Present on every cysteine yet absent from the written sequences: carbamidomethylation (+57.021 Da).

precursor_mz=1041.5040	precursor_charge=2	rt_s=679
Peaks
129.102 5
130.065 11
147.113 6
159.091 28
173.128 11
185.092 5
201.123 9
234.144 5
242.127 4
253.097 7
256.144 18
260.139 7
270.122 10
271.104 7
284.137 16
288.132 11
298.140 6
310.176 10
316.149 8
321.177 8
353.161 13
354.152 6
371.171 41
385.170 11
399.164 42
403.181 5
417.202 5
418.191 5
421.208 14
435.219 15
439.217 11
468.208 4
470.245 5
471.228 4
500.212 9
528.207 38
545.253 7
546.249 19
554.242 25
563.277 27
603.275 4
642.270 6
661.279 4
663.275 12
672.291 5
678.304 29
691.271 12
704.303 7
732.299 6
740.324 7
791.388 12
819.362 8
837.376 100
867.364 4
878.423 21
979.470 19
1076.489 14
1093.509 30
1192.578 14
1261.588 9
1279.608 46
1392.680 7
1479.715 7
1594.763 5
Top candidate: WTTVDSISVNTSLDQNSSK
Probability correct: 0.99
Not ruled out: none close
Theoretical neutral mass: 2080.9913 Da; Precursor neutral mass: 2080.993 Da
Annotation: 129.10 is y1-H2O, 147.11 is y1, 159.09 is imm. W, 173.13 is int(TV-CO), 201.12 is int(TV), 234.14 is y2, 260.14 is a2, 270.12 is b2-H2O, 288.13 is b2, 298.14 is int(TVD-H2O), 316.15 is int(TVD), 321.18 is y3, 371.17 is b3-H2O, 403.18 is int(TVDS), 417.20 is y4-H2O, 418.19 is y4-NH3, 435.22 is y4, 470.25 is b4-H2O, 546.25 is y5-NH3, 563.28 is y5, 603.28 is b5, 661.28 is y6-NH3, 672.29 is b6-H2O, 678.30 is y6, 791.39 is y7, 878.42 is y8, 979.47 is y9, 1076.49 is y10-NH3, 1093.51 is y10, 1192.58 is y11, 1261.59 is y12-H2O, 1279.61 is y12, 1392.68 is y13, 1479.72 is y14, 1594.76 is y15

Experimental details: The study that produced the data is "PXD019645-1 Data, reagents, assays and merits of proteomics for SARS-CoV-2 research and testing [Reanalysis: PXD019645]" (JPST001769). Proteins were proteolysed with trypsin. MS/MS acquired on Orbitrap Fusion Lumos.